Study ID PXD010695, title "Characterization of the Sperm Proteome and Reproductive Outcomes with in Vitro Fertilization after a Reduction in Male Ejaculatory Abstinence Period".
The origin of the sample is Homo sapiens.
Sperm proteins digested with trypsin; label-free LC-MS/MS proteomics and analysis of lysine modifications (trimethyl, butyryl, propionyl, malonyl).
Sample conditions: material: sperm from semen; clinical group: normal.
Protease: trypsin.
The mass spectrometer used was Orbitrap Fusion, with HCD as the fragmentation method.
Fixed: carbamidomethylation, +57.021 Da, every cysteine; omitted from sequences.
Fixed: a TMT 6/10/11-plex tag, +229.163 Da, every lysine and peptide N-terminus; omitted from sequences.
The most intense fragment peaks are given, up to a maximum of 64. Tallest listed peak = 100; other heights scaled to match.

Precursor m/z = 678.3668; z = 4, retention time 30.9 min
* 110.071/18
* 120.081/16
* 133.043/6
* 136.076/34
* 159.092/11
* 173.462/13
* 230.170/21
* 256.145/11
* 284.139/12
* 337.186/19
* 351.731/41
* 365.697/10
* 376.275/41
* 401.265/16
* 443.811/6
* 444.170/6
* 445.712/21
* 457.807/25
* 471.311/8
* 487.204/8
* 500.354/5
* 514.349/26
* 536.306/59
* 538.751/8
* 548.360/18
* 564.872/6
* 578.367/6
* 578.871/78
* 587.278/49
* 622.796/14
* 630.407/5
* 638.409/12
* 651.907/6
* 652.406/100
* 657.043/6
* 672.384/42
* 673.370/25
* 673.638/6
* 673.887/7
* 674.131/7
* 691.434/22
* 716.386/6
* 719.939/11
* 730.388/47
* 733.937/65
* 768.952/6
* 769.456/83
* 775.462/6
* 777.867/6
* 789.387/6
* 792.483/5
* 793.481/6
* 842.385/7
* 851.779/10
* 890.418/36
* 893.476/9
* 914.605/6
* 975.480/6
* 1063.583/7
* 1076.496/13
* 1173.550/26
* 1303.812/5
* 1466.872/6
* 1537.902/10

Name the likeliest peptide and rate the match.
* KDVLIEFYAPWCGHCK, 0.99

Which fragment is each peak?
652.406 [b7++], 769.456 [b9++], 578.871 [b6++], 733.937 [b8++], 536.306 [y2], 587.278 [y7++], 730.388 [y4], 351.731 [b2++], 376.275 [y1], 890.418 [y5], 136.076 [imm(Y)], 1173.550 [y7], 514.349 [b5++], 457.807 [b4++], 673.370 [y3], 230.170 [intact tag], 445.712 [y5++], 337.186 [y3++], 110.071 [imm(H)], 401.265 [b3++], 120.081 [imm(F)], 622.796 [y8++], 1076.496 [y6], 284.139 [internal-PW], 159.092 [imm(W)], 256.145 [internal-PW-CO], 365.697 [y4++], 1537.902 [b9], 538.751 [y6++], 842.385 [y11++], 914.605 [b4], 444.170 [internal-PWC], 133.043 [imm(C(cam))], 777.867 [y10++], 1466.872 [b8], 1303.812 [b7]

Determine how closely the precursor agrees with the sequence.
Compared with the calculated m/z (678.3668), the error amounts to 0.0 ppm.

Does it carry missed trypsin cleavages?
Number missed: 1, directly after K1.

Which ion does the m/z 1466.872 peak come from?
mz=1466.872; ion=b8; description=the first 8 residues (KDVLIEFY), charge 1+